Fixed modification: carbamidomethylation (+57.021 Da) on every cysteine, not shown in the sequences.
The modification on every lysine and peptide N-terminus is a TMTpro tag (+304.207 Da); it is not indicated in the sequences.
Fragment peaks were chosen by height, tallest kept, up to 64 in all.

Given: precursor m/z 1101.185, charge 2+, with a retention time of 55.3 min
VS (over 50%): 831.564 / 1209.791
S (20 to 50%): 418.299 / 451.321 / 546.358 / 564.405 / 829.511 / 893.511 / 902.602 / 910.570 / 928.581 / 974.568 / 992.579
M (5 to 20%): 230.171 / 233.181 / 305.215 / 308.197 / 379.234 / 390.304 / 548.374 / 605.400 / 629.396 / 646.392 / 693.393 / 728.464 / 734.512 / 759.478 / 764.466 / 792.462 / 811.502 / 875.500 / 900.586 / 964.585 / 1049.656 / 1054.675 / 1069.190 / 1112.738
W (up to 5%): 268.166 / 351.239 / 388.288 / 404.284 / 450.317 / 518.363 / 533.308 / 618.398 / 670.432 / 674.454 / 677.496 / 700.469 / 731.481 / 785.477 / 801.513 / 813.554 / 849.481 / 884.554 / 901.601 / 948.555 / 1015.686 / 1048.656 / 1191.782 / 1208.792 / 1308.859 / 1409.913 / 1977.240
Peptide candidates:
1. LQM(+15.99)VTVPPIAPGILK (prob. 99%)
Modified residues: oxidation on M3
Theoretical neutral mass: 2200.3514 Da
Share of listed intensity explained: 81%
Cleavages seen: 14 of 14
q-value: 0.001
Source protein: Protein DOP1B (DOP1B, Q9Y3R5)
Position in protein: 850-864
Organism: Homo sapiens
Neutral mass: 2200.355 Da
Residues whose order the peaks leave open: none
Fragment annotation: 268.166 -> int. PGI, 305.215 -> cleaved tag, 308.197 -> int. PPI, 379.234 -> int. PPIA, 390.304 -> a1, 418.299 -> b1, 451.321 -> y1, 518.363 -> a2, 533.308 -> int. PPIAPG, 546.358 -> b2, 564.405 -> y2, 605.400 -> y9++, 629.396 -> b3-CH4SO, 677.496 -> y3, 693.393 -> b3, 728.464 -> b4-CH4SO, 734.512 -> y4, 764.466 -> a4, 792.462 -> b4, 829.511 -> b5-CH4SO, 831.564 -> y5, 875.500 -> b5-H2O, 893.511 -> b5, 902.602 -> y6, 928.581 -> b6-CH4SO, 964.585 -> a6, 974.568 -> b6-H2O, 992.579 -> b6, 1015.686 -> y7, 1069.190 -> parent-CH4SO++, 1112.738 -> y8, 1209.791 -> y9, 1308.859 -> y10, 1409.913 -> y11

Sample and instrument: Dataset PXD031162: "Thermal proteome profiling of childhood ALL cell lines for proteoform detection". Source organism: Homo sapiens. Sample details: material: cells; health: childhood B cell precursor acute lymphoblastic leukemia; extract: soluble protein after heat treatment; fraction: 56. enzyme=trypsin. The peptide ions were fragmented by HCD; the mass spectrometer was Q Exactive HF.